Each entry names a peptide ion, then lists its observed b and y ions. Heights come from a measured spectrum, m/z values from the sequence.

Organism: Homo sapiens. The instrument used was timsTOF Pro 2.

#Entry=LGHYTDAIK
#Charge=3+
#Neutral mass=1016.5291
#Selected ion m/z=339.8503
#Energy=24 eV
260.1969 [29] <y(2)>
308.1717 [100] <b(3)>
331.2340 [54] <y(3)>
446.2609 [47] <y(4)>
471.2350 [69] <b(4)>
547.3086 [72] <y(5)>
687.3097 [61] <b(6)>
710.3719 [25] <y(6)>

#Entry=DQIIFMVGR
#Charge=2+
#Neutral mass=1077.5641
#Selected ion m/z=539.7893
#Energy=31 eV
232.1404 [29] <y(2)>
244.0928 [64] <b(2)>
331.2088 [21] <y(3)>
357.1768 [56] <b(3)>
462.2493 [43] <y(4)>
609.3177 [100] <y(5)>
722.4018 [83] <y(6)>
835.4858 [15] <y(7)>

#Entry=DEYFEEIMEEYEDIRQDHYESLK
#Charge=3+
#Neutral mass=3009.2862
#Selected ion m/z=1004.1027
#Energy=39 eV
245.0768 [100] <b(2)>
408.1401 [81] <b(3)>
555.2086 [76] <b(4)>
588.2938 [36] <y(9)(2+)>
639.3348 [36] <y(5)>
644.8359 [65] <y(10)(2+)>
684.2512 [58] <b(5)>
766.8706 [47] <y(12)(2+)>
776.3937 [33] <y(6)>
813.2938 [31] <b(6)>
848.4023 [65] <y(13)(2+)>
912.9236 [60] <y(14)(2+)>
926.3778 [13] <b(7)>
977.4449 [46] <y(15)(2+)>
996.4144 [27] <b(15)(2+)>
1042.9651 [27] <y(16)(2+)>
1099.5072 [82] <y(17)(2+)>
1164.0284 [63] <y(18)(2+)>
1228.5498 [64] <y(19)(2+)>
1302.0840 [32] <y(20)(2+)>
1383.6156 [31] <y(21)(2+)>

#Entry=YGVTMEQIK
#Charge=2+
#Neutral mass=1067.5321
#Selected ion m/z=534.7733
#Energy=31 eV
221.0921 [100] <b(2)>
260.1969 [55] <y(2)>
320.1605 [15] <b(3)>
388.2554 [26] <y(3)>
421.2082 [18] <b(4)>
517.2980 [63] <y(4)>
648.3385 [75] <y(5)>
681.2913 [31] <b(6)>
749.3862 [56] <y(6)>
848.4546 [44] <y(7)>
905.4761 [80] <y(8)>

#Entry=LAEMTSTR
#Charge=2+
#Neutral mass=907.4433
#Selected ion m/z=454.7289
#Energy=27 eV
314.1711 [37] <b(3)>
363.1987 [21] <y(3)>
445.2115 [21] <b(4)>
464.2463 [31] <y(4)>
595.2868 [81] <y(5)>
724.3294 [100] <y(6)>
795.3665 [48] <y(7)>

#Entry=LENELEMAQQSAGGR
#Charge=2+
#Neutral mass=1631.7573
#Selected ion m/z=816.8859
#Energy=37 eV
232.1404 [47] <y(2)>
289.1619 [19] <y(3)>
357.1768 [45] <b(3)>
360.1990 [39] <y(4)>
447.2310 [43] <y(5)>
486.2195 [100] <b(4)>
575.2896 [21] <y(6)>
599.3035 [25] <b(5)>
703.3482 [44] <y(7)>
728.3461 [17] <b(6)>
774.3853 [20] <y(8)>
859.3866 [9] <b(7)>
905.4258 [17] <y(9)>
930.4237 [31] <b(8)>
1034.4684 [19] <y(10)>
1058.4823 [8] <b(9)>
1147.5525 [18] <y(11)>

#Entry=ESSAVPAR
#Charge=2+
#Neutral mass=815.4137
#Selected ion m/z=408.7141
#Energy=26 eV
343.2088 [100] <y(3)>
442.2773 [25] <y(4)>
513.3143 [20] <y(5)>
600.3464 [17] <y(6)>
687.3784 [12] <y(7)>

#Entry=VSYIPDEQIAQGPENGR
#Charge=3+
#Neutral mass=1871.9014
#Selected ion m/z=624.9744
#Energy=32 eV
286.6430 [17] <y(5)(2+)>
315.1537 [25] <y(6)(2+)>
346.1833 [29] <y(3)>
350.1711 [24] <b(3)>
414.7016 [24] <y(8)(2+)>
463.2551 [24] <b(4)>
475.2259 [12] <y(4)>
560.3079 [10] <b(5)>
572.2787 [32] <y(5)>
629.3002 [100] <y(6)>
657.3077 [20] <y(12)(2+)>
705.8340 [48] <y(13)(2+)>
757.3588 [29] <y(7)>
762.3761 [10] <y(14)(2+)>
804.3774 [10] <b(7)>
828.3959 [38] <y(8)>
932.4360 [14] <b(8)>
941.4799 [26] <y(9)>
1045.5200 [9] <b(9)>
1069.5385 [5] <y(10)>
1116.5571 [19] <b(10)>

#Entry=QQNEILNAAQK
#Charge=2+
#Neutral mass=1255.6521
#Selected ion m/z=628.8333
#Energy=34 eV
257.1244 [74] <b(2)>
275.1714 [51] <y(2)>
346.2085 [55] <y(3)>
417.2456 [62] <y(4)>
500.2100 [55] <b(4)>
531.2885 [80] <y(5)>
644.3726 [100] <y(6)>
726.3781 [31] <b(6)>
757.4567 [76] <y(7)>
840.4210 [40] <b(7)>
886.4993 [52] <y(8)>
1000.5422 [34] <y(9)>

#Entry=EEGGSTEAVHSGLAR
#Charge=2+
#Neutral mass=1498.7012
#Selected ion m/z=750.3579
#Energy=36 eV
246.1561 [98] <y(2)>
359.2401 [44] <y(3)>
416.2616 [35] <y(4)>
460.1674 [74] <b(5)>
503.2936 [63] <y(5)>
561.2151 [37] <b(6)>
640.3525 [58] <y(6)>
690.2577 [63] <b(7)>
739.4210 [100] <y(7)>
761.2948 [16] <b(8)>
810.4581 [18] <y(8)>
860.3632 [18] <b(9)>
939.5007 [18] <y(9)>
997.4221 [32] <b(10)>
1040.5483 [37] <y(10)>
1084.4541 [23] <b(11)>
1127.5803 [32] <y(11)>

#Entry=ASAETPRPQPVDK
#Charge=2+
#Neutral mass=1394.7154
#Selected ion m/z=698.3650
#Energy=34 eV
262.1397 [89] <y(2)>
361.2082 [100] <y(3)>
458.2609 [84] <y(4)>
460.2038 [18] <b(5)>
713.3577 [73] <b(7)>
839.4734 [21] <y(7)>
936.5261 [54] <y(8)>
938.4690 [75] <b(9)>
1037.5739 [75] <y(9)>
1324.6855 [43] <y(12)>